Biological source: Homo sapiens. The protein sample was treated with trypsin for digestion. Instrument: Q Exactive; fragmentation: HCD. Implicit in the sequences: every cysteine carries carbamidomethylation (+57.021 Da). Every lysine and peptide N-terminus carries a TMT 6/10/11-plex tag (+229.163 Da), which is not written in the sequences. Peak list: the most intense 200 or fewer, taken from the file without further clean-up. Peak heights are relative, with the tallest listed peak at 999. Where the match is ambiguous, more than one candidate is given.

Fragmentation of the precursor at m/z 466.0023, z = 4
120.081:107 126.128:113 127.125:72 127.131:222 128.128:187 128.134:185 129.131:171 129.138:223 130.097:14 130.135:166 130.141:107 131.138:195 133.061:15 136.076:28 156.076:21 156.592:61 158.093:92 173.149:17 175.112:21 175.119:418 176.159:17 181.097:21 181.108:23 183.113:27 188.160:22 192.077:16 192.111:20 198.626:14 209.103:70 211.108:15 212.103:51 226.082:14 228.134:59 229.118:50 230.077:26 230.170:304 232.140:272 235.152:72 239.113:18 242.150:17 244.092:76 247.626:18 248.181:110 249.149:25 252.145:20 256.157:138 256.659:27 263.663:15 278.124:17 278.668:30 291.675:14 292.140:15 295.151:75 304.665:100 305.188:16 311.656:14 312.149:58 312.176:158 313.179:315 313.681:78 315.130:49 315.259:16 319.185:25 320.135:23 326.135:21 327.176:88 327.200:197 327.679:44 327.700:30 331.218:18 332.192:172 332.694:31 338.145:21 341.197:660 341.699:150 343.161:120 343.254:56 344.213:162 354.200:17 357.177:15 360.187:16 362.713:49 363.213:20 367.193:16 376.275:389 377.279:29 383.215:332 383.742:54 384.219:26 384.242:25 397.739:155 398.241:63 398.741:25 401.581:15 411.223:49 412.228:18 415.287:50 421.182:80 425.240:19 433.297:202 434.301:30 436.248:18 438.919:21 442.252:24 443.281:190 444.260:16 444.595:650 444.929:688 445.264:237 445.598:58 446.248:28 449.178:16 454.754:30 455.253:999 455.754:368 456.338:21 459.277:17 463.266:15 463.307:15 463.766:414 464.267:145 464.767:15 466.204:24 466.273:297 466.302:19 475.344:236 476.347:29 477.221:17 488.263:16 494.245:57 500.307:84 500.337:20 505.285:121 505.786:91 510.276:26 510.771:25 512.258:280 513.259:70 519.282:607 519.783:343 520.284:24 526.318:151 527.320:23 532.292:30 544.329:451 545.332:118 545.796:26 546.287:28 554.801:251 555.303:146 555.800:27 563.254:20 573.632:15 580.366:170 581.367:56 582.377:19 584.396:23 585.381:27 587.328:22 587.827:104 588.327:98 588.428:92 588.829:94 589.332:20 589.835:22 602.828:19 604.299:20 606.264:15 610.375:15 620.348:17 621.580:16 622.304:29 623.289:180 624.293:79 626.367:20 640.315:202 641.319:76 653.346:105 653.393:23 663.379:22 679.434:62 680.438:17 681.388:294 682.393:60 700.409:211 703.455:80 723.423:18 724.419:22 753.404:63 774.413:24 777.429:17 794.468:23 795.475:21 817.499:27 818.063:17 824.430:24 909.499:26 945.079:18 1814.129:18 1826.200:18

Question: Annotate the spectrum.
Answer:
* 175.119 = y1
* 312.176 = y2
* 156.592 = y2++
* 383.215 = y3
* 192.111 = y3++
* 512.258 = y4
* 640.315 = y5
* 753.404 = y6
* 824.430 = y7
* 344.213 = b1
* 443.281 = b2
* 544.329 = b3
* 681.388 = b4
* 341.197 = b4++
* 794.468 = b5
* 397.739 = b5++
* 909.499 = b6
* 455.253 = b6++
* 519.282 = b7++
* 554.801 = b8++
* 158.093 = y1-NH3
* 295.151 = y2-NH3
* 494.245 = y4-H2O
* 247.626 = y4-H2O++
* 622.304 = y5-H2O
* 623.289 = y5-NH3
* 311.656 = y5-H2O++
* 312.149 = y5-NH3++
* 526.318 = b3-H2O
* 663.379 = b4-H2O
* 332.192 = b4-H2O++
* 446.248 = b6-H2O++
* 510.276 = b7-H2O++
* 545.796 = b8-H2O++
* 546.287 = b8-NH3++
* 602.828 = b9-NH3++
* 415.287 = a2
* 653.393 = a4
* 181.108 = AH-CO internal
* 209.103 = AH internal
* 229.118 = ID internal
* 239.113 = TH internal
* 242.150 = LQ internal
* 244.092 = DQ internal
* 315.130 = DQA internal
* 320.135 = EAH-H2O internal
* 338.145 = EAH internal
* 357.177 = IDQ internal
* 466.204 = QEAH internal
* 230.170 = whole tag
* 126.128 = reporter
* 127.125 = reporter
* 127.131 = reporter
* 128.128 = reporter
* 128.134 = reporter
* 129.131 = reporter
* 129.138 = reporter
* 130.135 = reporter
* 130.141 = reporter
* 131.138 = reporter
* 332.694 = b4-H2O++ isotope
* 341.699 = b4++ isotope
* 384.219 = y3 isotope
* 398.241 = b5++ isotope
* 398.741 = b5++ 2nd isotope
* 455.754 = b6++ isotope
* 513.259 = y4 isotope
* 519.783 = b7++ isotope
* 520.284 = b7++ 2nd isotope
* 527.320 = b3-H2O isotope
* 545.332 = b3 isotope
* 555.303 = b8++ isotope
* 555.800 = b8++ 2nd isotope
* 624.293 = y5-NH3 isotope
* 641.319 = y5 isotope
* 682.393 = b4 isotope
* 795.475 = b5 isotope

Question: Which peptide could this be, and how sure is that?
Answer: NVTHIDQALQEAHR
Conf.: secure, 99%
Also possible: none close

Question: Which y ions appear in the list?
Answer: y1, y2, y3, y4, y5, y6 and y7.

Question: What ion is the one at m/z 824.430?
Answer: That peak, m/z 824.430, is y7: the last 7 residues (ALQEAHR), charge 1+.